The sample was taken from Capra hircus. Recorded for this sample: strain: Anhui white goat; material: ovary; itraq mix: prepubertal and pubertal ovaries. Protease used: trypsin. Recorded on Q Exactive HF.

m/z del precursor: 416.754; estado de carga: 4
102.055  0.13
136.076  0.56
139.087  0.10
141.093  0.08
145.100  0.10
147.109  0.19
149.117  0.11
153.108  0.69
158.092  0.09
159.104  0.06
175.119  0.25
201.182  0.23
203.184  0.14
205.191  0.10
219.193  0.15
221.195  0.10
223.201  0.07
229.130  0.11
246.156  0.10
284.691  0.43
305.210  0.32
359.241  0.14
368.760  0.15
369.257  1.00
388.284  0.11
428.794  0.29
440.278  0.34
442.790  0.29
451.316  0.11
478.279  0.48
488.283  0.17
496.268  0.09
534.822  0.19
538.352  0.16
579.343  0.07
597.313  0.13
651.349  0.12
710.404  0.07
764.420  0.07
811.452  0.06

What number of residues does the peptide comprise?
8 residues in total.

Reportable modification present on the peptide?
Yes, it carries an iTRAQ 8-plex tag on the N-terminus and an iTRAQ 8-plex tag on K1.

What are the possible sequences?
[iTRAQ8plex]-K[iTRAQ8plex]YLYEIAR [99%]

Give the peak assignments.
y1 at 175.12; y2 at 246.16; y3 at 359.24; y4 at 488.28; y5 at 651.35; y6 at 764.42; b1++ at 369.26; y1-NH3 at 158.09; y2-NH3 at 229.13; imm(E) at 102.06; imm(Y) at 136.08; whole tag at 305.21

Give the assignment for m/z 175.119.
Peak m/z 175.119 -> y1: the last residue (R), charge 1+.

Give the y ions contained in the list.
y1, y2, y3, y4, y5 and y6.

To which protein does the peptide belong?
Albumin (ALB, P02769, Bos taurus), residues 160 to 167; it is shared, with other genes numbering 1.

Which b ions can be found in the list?
b1.